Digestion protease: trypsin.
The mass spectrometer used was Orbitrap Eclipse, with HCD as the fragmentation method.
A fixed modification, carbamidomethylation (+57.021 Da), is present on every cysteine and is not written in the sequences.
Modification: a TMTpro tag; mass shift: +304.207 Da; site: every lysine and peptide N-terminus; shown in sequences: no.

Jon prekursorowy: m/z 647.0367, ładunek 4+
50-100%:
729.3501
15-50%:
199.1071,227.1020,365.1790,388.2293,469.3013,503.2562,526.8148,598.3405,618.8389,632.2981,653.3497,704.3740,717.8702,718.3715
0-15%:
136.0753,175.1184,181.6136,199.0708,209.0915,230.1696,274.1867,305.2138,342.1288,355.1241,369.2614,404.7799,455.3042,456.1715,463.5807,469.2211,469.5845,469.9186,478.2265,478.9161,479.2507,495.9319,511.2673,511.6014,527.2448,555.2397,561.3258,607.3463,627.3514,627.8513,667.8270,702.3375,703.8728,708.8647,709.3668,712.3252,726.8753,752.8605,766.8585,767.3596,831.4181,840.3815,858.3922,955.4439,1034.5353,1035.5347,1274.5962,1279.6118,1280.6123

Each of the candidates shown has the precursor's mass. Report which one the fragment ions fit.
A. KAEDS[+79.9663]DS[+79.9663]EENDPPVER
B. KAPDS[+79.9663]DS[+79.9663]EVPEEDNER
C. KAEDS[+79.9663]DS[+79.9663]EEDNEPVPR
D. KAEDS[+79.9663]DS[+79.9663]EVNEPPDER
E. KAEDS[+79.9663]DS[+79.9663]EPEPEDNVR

E. b and y ions matched in the spectrum: 8 for A, 3 for B, 8 for C, 8 for D and 15 for E.

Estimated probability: 99%
Peaks accounted for: 175.1184 (y1), 199.1071 (internal EP-CO), 209.0915 (internal EP-H2O), 227.1020 (internal EP), 274.1867 (y2), 305.2138 (intact tag), 342.1288 (internal PED), 365.1790 (y6++), 369.2614 (b1++), 388.2293 (y3), 404.7799 (b2++), 456.1715 (internal PEDN), 469.2211 (y8-H2O++), 469.3013 (b3++), 478.2265 (y8++), 503.2562 (y4), 526.8148 (b4++), 555.2397 (internal PEDNV), 561.3258 (b5-H3PO4++), 618.8389 (b6-H3PO4++), 632.2981 (y5), 667.8270 (b6++), 702.3375 (b7-H3PO4++), 712.3252 (y6-NH3), 729.3501 (y6), 766.8585 (b8-H3PO4++), 767.3596 (b8-H3PO4++ isotope), 840.3815 (y7-H2O), 858.3922 (y7), 955.4439 (y8)